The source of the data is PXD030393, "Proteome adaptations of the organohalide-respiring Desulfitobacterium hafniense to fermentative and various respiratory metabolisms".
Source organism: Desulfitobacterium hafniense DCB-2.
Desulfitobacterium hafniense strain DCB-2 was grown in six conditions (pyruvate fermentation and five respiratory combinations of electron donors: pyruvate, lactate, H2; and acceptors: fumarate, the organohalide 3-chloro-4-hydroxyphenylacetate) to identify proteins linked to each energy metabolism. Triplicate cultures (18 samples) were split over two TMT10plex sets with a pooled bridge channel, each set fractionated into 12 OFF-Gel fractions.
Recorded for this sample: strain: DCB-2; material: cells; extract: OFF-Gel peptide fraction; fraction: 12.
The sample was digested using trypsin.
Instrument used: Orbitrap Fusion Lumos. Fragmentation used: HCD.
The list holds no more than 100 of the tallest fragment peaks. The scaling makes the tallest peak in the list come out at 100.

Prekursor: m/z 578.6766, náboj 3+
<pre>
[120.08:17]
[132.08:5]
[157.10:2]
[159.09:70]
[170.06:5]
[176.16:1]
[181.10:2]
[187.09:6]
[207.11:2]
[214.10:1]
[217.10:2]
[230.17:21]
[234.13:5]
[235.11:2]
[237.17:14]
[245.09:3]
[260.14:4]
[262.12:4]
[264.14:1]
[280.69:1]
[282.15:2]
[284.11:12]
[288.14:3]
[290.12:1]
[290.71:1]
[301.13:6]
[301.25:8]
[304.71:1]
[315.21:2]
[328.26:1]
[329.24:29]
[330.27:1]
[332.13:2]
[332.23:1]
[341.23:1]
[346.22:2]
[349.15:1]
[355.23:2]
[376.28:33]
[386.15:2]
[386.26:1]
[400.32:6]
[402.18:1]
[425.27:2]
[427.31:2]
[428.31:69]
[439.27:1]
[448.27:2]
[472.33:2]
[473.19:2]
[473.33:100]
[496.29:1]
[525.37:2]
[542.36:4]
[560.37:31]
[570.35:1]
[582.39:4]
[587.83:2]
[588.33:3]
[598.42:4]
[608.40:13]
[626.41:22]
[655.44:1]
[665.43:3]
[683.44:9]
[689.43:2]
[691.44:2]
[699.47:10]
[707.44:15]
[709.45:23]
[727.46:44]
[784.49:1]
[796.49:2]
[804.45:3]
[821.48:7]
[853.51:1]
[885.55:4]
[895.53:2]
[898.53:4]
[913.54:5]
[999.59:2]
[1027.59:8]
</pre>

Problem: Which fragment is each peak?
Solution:
- 376.28: y1 +K[TMT6plex]
- 473.33: y2 +P
- 237.17: y2^2+
- 560.37: y3 +S
- 280.69: y3^2+
- 707.44: y4 +F
- 821.48: y5 +N
- 329.24: b1 +[TMT6plex]-V
- 428.31: b2 +V
- 525.37: b3 +P
- 626.41: b4 +T
- 727.46: b5 +T
- 913.54: b6 +W
- 1027.59: b7 +N
- 542.36: y3-18
- 689.43: y4-18
- 804.45: y5-17
- 608.40: b4-18
- 709.45: b5-18
- 895.53: b6-18
- 301.25: a1
- 400.32: a2
- 598.42: a4
- 699.47: a5
- 885.55: a6
- 999.59: a7
- 207.11: int FS-28
- 217.10: int FS-18
- 234.13: int NF-28
- 235.11: int FS
- 260.14: int TW-28
- 262.12: int NF
- 288.14: int TW
- 301.13: int WN
- 349.15: int NFS
- 402.18: int TWN
- 120.08: immonium F
- 159.09: immonium W
- 230.17: whole tag

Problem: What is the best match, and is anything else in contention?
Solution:
- [TMT6plex]-VVPTTWNFSPK[TMT6plex] (confidence 99%)

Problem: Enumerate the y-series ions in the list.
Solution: y1, y2, y3, y4 and y5.

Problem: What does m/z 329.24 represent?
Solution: The m/z 329.24 peak is b1, meaning the first residue (V), charge 1+.